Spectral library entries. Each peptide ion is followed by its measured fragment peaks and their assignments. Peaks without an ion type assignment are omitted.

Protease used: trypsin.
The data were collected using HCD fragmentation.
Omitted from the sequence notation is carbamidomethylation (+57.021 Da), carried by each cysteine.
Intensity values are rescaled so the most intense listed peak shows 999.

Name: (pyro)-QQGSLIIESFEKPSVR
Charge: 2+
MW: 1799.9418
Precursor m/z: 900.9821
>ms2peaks
(1191.640, 999) = y10; (1078.556, 779) = y9; (366.142, 736) = b4-H2O; (479.226, 676) = b5-H2O; (497.237, 511) = b5; (458.273, 503) = y4
(949.512, 487) = y8; (384.152, 371) = b4; (610.321, 368) = b6; (1304.726, 343) = y11; (586.368, 258) = y5; (862.478, 193) = y7
(175.121, 147) = y1; (715.414, 129) = y6; (469.241, 129) = a5; (240.098, 128) = b2; (652.865, 124) = y11²⁺; (582.325, 107) = a6
(596.322, 105) = y10²⁺; (297.121, 98) = b3; (723.404, 97) = b7; (356.159, 96) = a4; (1417.801, 66) = y12; (1060.554, 65) = y9-H2O
(199.181, 56) = int. LI-CO; (709.914, 56) = y12²⁺ 13C; (539.785, 53) = y9²⁺; (1069.509, 48) = b10-NH3; (709.411, 44) = y12²⁺; (891.980, 43) = parent-H2O²⁺
(201.124, 41) = int. SL; (227.177, 41) = int. LI; (185.093, 40) = int. PS; (1174.612, 34) = y10-NH3; (1173.626, 34) = y10-H2O; (932.482, 28) = y8-NH3
(475.254, 26) = y8²⁺; (212.103, 24) = a2; (852.439, 22) = b8; (355.201, 21) = int. EKP; (361.217, 21) = y3; (173.130, 19) = int. SL-CO
(592.313, 18) = b6-H2O
Chance of being right: 99%